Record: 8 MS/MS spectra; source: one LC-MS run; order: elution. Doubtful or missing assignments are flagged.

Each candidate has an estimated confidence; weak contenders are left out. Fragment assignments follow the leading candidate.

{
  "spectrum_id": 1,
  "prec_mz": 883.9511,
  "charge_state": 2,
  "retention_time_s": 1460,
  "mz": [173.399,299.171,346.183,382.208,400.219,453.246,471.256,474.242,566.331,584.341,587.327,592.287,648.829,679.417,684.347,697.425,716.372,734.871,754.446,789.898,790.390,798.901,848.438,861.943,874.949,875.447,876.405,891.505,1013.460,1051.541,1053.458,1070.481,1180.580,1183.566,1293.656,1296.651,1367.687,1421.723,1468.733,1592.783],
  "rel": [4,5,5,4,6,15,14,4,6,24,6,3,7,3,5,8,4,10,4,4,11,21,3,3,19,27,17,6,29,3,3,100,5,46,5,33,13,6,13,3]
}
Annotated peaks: 1070.481 -> y9; 1183.566 -> y10; 1296.651 -> y11; 1013.460 -> y8; 875.447 -> precursor-NH3 2+; 584.341 -> b6; 798.901 -> y14 2+; 874.949 -> precursor-H2O 2+; 876.405 -> y7; 453.246 -> b5-H2O; 471.256 -> b5; 1468.733 -> y13; 1367.687 -> y12; 790.390 -> y14-NH3 2+; 734.871 -> y13 2+; 697.425 -> b7; 648.829 -> y11 2+; 1421.723 -> b13; 587.327 -> y5; 400.219 -> b4; 891.505 -> b9; 566.331 -> b6-H2O; 684.347 -> y12 2+; 346.183 -> y3; 299.171 -> b3; 1180.580 -> b11; 1293.656 -> b12; 474.242 -> y4; 789.898 -> y14-H2O 2+; 716.372 -> y6; 754.446 -> b8; 382.208 -> b4-H2O; 679.417 -> b7-H2O; 1051.541 -> b10; 1053.458 -> y9-NH3; 1592.783 -> b15; 848.438 -> y15 2+; 592.287 -> y10 2+
Putative peptide: AVQTALIGHC[Carbamidomethyl]ELQGNR, probability 99%
PTMs: carbamidomethylation on C10; Matched intensity: 99%; From protein: Phage tail sheath protein (FEAC_28460, A0A0D8FR14)

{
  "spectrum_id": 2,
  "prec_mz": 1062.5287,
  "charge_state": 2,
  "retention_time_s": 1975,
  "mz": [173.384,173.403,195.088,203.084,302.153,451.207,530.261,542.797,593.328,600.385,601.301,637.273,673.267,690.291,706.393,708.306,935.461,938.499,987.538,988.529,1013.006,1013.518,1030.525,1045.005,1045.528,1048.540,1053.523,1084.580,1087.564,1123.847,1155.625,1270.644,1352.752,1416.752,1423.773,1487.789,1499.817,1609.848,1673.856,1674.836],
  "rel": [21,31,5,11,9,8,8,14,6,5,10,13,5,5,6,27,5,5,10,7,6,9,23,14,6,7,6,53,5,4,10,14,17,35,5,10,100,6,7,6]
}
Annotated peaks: 1416.752 -> y13; 708.306 -> b9; 1030.525 -> precursor-CH4SO 2+; 1352.752 -> y13-CH4SO; 637.273 -> b8; 1487.789 -> y14; 451.207 -> b6; 1048.540 -> y9; 1673.856 -> y16; 1053.523 -> precursor-H2O 2+; 706.393 -> y6; 1609.848 -> y16-CH4SO; 935.461 -> y8; 690.291 -> b9-H2O; 195.088 -> b2
Putative peptide: GHGAGAGEAPATVLNDIM[Oxidation]TVAR, probability 90%
PTMs: oxidation on M18; Matched intensity: 33%; From protein: Glutathione-independent formaldehyde dehydrogenase (fdhA, A0A0D8FW21)

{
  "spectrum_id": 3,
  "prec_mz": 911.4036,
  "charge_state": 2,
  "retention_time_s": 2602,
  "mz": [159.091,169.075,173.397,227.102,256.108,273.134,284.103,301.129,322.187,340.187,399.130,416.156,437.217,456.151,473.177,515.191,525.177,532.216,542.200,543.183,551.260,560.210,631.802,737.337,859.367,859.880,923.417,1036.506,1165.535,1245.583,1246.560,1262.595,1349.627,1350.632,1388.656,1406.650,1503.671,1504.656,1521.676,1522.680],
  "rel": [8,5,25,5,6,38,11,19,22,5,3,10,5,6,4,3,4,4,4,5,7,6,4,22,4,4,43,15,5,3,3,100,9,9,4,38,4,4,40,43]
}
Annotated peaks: 1262.595 -> y9; 923.417 -> y6; 1522.680 -> y12 13C; 1521.676 -> y12; 273.134 -> a2; 1406.650 -> y11; 737.337 -> y5; 322.187 -> y2; 301.129 -> b2; 1036.506 -> y7; 284.103 -> b2-NH3; 416.156 -> b3; 1350.632 -> y10 13C; 1349.627 -> y10; 159.091 -> imm W; 551.260 -> y4; 456.151 -> b4-NH3; 560.210 -> b5; 227.102 -> PE internal; 543.183 -> b5-NH3; 437.217 -> y3; 340.187 -> PEI internal; 1165.535 -> y8; 1504.656 -> y12-NH3; 631.802 -> y9 2+; 542.200 -> b5-H2O; 1503.671 -> y12-H2O; 473.177 -> b4; 532.216 -> a5; 399.130 -> b3-NH3
Putative peptide: NWDGSPEIWWNDFR, probability 99%
PTMs: none; Matched intensity: 89%; From protein: Carbohydrate acetyl esterase/feruloyl esterase (axe1-6A, A0A0D8FSW6)

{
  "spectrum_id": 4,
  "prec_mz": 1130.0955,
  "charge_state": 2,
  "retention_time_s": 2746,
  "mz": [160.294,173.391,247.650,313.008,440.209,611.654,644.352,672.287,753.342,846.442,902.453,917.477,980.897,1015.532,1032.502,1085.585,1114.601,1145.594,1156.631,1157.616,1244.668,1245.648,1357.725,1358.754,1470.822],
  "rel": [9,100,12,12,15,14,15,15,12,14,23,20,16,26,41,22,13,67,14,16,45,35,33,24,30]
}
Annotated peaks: 1145.594 -> y11; 1244.668 -> y12; 1032.502 -> y10; 1357.725 -> y13; 1470.822 -> y14; 1015.532 -> b10; 902.453 -> b9; 917.477 -> y9; 644.352 -> y6; 672.287 -> b7-H2O; 846.442 -> y8; 1114.601 -> b11
Putative peptide: SSGEVTEVLLVIDATTGQNGLR, probability 90%
PTMs: none; Matched intensity: 53%; From protein: Signal recognition particle receptor FtsY (ftsY, A0A0D8FW63)

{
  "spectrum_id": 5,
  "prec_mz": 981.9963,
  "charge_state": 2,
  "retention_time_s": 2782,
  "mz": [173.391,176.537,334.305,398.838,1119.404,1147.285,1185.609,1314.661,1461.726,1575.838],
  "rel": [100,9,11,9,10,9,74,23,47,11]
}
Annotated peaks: 1185.609 -> y11; 1461.726 -> y13; 1314.661 -> y12
Putative peptide: MGSLIFEPALADLSDIDR, probability 60%

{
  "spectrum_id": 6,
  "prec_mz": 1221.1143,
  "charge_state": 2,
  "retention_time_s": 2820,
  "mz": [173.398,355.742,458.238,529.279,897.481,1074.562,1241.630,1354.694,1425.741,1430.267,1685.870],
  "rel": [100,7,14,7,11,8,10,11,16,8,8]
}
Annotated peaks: 1425.741 -> y14; 458.238 -> y4; 1354.694 -> y13; 897.481 -> y9; 1241.630 -> y12; 1685.870 -> y16; 529.279 -> y5
Putative peptide: EPSLDDVFLALTDQPATVAPGER, probability 90%
PTMs: none; Matched intensity: 38%; From protein: Daunorubicin/doxorubicin resistance ATP-binding protein DrrA (drrA1, A0A0D8FWB1)

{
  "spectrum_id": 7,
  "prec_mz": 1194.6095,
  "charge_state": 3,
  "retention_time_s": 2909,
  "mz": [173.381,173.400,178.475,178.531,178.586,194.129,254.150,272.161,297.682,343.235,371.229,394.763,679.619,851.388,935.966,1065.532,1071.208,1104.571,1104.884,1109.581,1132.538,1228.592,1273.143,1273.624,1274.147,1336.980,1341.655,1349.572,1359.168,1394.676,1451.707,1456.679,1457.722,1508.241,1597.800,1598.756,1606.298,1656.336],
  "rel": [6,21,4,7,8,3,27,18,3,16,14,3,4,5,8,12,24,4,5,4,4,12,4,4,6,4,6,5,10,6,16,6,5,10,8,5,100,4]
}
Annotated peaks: 1606.298 -> y30 2+; 254.150 -> b3-H2O; 272.161 -> b3; 1451.707 -> y27 2+; 343.235 -> a4; 371.229 -> b4; 1228.592 -> y10; 1065.532 -> y9; 1359.168 -> y25 2+; 1508.241 -> y28 2+; 1597.800 -> y30-NH3 2+; 1341.655 -> y11; 1456.679 -> y12; 1394.676 -> y26 2+; 851.388 -> y7; 1273.143 -> y23 2+
Putative peptide: ASLVPVINAGDGAAEHPTQALLDIYTIEEEFAAR, probability 90%
PTMs: none; Matched intensity: 66%; From protein: Aspartate carbamoyltransferase (pyrB, A0A0D8FSD5)

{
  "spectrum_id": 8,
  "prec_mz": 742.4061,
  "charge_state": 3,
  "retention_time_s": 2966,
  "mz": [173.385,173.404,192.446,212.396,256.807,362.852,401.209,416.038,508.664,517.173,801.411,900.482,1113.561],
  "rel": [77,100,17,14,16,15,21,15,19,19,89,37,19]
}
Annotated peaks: 801.411 -> y7; 900.482 -> y8; 401.209 -> y7 2+; 1113.561 -> b11
Putative peptide: NTVGDLLVTAEIVVPETLDAR, probability 60%

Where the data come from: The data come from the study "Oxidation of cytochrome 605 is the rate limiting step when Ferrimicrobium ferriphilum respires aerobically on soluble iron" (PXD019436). The sample is from Ferrimicrobium acidiphilum DSM 19497. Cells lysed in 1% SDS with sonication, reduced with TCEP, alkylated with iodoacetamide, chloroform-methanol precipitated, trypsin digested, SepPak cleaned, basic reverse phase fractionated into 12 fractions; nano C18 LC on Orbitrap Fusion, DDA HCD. The sample: run type: fraction series; strain: DSM 19497; material: cells; fraction: basic reverse phase fraction 11. The proteins had been digested by trypsin. Fragmentation: HCD; instrument: Orbitrap Fusion.